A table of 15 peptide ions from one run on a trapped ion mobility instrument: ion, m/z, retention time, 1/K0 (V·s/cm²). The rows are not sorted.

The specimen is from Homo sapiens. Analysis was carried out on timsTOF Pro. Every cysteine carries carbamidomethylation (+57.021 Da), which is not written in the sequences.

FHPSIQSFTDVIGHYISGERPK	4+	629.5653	79.2	0.900
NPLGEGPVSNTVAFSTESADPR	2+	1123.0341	61.5	1.229
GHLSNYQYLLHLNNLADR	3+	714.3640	61.1	0.961
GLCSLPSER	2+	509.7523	56.2	0.872
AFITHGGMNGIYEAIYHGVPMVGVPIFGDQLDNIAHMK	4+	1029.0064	101.8	1.221
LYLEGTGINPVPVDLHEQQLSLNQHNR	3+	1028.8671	70.9	1.081
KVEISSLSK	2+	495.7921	23.6	0.840
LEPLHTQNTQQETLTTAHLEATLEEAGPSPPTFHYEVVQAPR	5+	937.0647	75.8	1.094
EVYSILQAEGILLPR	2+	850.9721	94.2	1.084
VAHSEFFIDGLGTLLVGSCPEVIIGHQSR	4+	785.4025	96.4	0.974
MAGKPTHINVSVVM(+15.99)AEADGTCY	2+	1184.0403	51.8	1.285
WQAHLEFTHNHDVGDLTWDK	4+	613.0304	57.7	0.846
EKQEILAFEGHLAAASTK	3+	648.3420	50.5	0.944
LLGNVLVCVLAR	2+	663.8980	85.8	0.995
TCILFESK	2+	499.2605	43.5	0.856